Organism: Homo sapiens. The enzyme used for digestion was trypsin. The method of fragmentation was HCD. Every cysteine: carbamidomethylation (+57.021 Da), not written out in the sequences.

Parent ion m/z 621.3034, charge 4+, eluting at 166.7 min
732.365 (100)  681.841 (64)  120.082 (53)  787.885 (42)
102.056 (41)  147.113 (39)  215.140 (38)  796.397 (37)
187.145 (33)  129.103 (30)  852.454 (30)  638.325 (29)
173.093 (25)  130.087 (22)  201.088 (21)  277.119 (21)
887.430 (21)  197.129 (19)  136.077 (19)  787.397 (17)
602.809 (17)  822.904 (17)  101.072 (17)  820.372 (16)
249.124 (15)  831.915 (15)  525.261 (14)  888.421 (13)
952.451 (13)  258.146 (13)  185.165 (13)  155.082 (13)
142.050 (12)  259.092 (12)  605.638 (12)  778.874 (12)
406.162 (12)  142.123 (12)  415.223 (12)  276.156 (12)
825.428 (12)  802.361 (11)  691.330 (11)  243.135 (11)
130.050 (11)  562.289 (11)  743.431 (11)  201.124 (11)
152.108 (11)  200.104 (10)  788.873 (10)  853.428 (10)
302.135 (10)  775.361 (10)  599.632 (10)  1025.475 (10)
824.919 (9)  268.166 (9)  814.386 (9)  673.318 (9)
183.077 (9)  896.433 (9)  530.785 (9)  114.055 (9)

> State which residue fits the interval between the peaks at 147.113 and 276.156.
For a gap of 129.043, the match is glutamate (E), with residue mass 129.043.

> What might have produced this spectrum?
* LTAEFEEAQTSACRLQEELEK, near certain, 99%

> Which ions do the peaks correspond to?
y1 = 147.11; y2 = 276.16; y9²⁺ = 602.81; y10²⁺ = 638.33; y11²⁺ = 681.84; y12²⁺ = 732.37; y13²⁺ = 796.40; y14²⁺ = 831.92; y15²⁺ = 896.43; b2 = 215.14; b4 = 415.22; b5 = 562.29; b6 = 691.33; b7 = 820.37; y1-H2O = 129.10; y1-NH3 = 130.09; y2-H2O = 258.15; y13-H2O²⁺ = 787.40; y13-NH3²⁺ = 787.89; y14-H2O²⁺ = 822.90; y15-H2O²⁺ = 887.43; y16-NH3²⁺ = 952.45; y17-H2O²⁺ = 1025.48; b2-H2O = 197.13; b3-H2O = 268.17; b6-H2O = 673.32; b7-H2O = 802.36; a2 = 187.15; int. TA-H2O = 155.08; int. TA = 173.09; int. AE-H2O = 183.08; int. AQ = 200.10; int. AE = 201.09; int. EL = 243.14; int. EF-CO = 249.12; int. EE = 259.09; int. EF = 277.12; int. TAE = 302.14; int. EFE = 406.16; Q immonium = 101.07; E immonium = 102.06; F immonium = 120.08

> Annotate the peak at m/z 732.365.
m/z 732.365: y12²⁺, the last 12 residues (TSACRLQEELEK), charge 2+.